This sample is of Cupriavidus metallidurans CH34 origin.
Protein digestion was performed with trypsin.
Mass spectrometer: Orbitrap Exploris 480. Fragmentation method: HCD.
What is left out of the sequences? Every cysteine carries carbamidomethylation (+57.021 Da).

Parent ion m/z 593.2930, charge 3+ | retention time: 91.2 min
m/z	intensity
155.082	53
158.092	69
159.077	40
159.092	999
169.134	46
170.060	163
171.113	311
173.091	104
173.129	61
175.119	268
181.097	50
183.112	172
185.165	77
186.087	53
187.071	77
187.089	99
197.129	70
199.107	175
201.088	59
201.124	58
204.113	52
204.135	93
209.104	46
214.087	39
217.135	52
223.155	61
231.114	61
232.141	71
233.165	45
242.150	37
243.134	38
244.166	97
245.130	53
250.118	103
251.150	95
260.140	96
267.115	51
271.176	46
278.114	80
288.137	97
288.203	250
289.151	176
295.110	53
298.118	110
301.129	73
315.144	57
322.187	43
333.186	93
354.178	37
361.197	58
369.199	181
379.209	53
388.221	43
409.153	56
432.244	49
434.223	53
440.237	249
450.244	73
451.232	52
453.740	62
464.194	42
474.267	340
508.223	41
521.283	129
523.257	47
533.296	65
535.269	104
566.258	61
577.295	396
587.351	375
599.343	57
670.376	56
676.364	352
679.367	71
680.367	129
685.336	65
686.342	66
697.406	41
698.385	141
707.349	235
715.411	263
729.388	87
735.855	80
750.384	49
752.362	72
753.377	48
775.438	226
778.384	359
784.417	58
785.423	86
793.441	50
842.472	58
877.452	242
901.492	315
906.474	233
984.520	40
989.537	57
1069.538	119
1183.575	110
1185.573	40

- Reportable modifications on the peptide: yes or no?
  Yes. Mods: cyclisation to pyroglutamate on the N-terminus.

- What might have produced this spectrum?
  (pyro)-QVPTWNYMVVHAHGR - 0.99

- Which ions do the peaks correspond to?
  159.092 (imm W); 577.295 (y5); 676.364 (y6); 175.119 (y1); 440.237 (y4); 906.474 (y8); 775.438 (y7); 369.199 (y3); 289.151 (y5^2); 183.112 (a2); 1069.538 (y9); 1183.575 (y10); 535.269 (y9^2); 735.855 (y12^2); 232.141 (y2); 158.092 (y1-NH3); 685.336 (y11^2); 453.740 (y8^2); 409.153 (int NYM); 523.257 (y13^3); 388.221 (y7^2); 464.194 (int WNY); 508.223 (int NYMV)